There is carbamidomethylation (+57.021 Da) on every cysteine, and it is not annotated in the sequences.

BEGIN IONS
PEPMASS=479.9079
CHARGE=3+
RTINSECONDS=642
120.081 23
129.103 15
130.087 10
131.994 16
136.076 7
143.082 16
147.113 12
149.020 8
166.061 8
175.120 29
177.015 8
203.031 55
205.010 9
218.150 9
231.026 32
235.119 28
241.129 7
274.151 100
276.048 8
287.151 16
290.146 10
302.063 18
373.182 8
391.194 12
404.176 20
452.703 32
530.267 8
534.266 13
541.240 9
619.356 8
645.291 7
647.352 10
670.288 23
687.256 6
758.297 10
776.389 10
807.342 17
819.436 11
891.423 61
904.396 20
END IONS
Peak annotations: 120.081: immonium F, 175.120: y1, 274.151: y4++, 287.151: b2-NH3, 290.146: y2, 373.182: internal DTR, 530.267: y4-NH3, 534.266: b4, 619.356: a5, 645.291: y5-NH3, 647.352: b5, 776.389: b6, 891.423: b7
Shortlist:
- FRETLEDTRDR (near certain, 99%)
Molecular formula: C59H96N20O22
Calculated monoisotopic mass: 1436.7008 Da
Mass error: +0.7 ppm
Cleavages seen: 6 of 10
Stretches of unproven order: F1-T4, T8-R9

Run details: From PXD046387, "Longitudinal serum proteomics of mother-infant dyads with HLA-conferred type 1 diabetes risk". Taxonomy: Homo sapiens. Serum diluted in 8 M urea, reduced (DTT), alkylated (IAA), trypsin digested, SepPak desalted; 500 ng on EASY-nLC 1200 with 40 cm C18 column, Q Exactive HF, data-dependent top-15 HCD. Recorded for this sample: material: serum; clinical group: HLA-conferred type 1 diabetes risk. Peptides were produced with trypsin as the protease. Precursors were fragmented using HCD; instrument: Q Exactive HF.